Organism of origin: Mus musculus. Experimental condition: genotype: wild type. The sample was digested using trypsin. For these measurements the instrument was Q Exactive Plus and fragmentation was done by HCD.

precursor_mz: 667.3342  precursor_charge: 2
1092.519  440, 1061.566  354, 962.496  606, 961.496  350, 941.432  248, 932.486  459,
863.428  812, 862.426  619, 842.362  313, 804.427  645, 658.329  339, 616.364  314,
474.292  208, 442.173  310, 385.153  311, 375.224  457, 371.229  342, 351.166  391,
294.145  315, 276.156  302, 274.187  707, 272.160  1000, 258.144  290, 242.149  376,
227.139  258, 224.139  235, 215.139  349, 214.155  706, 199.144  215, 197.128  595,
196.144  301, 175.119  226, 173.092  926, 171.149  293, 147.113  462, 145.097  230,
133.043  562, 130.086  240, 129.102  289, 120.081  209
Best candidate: QLC(cam)GAGMAAVVEK
Est. probability: 99%
Modified residues: carbamidomethylation on C3
Theoretical neutral mass: 1332.6530 Da
Precursor mass error: +0.6 ppm
Share of listed intensity explained: 48%
Backbone bonds with an ion: 8 of 12
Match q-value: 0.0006
Source protein: Hexokinase-1 (Hk1, P17710)
Residues: 888-900
Termini: one end was not made by the enzyme
Order not fixed by the main ion series: Q1-L2, G4-A5, G6-M7
Fragment assignments:
- 129.102: y(1)-H2O
- 130.086: y(1)-NH3
- 133.043: imm(C(cam))
- 147.113: y(1)
- 171.149: VV-CO internal
- 199.144: VV internal
- 214.155: a(2)
- 224.139: b(2)-H2O
- 242.149: b(2)
- 258.144: y(2)-H2O
- 276.156: y(2)
- 375.224: y(3)
- 385.153: b(3)-NH3
- 442.173: b(4)-NH3
- 474.292: y(4)
- 616.364: y(6)
- 658.329: precursor-H2O^2
- 804.427: y(8)
- 842.362: b(9)-H2O
- 932.486: y(10)
- 941.432: b(10)-H2O
- 1092.519: y(11)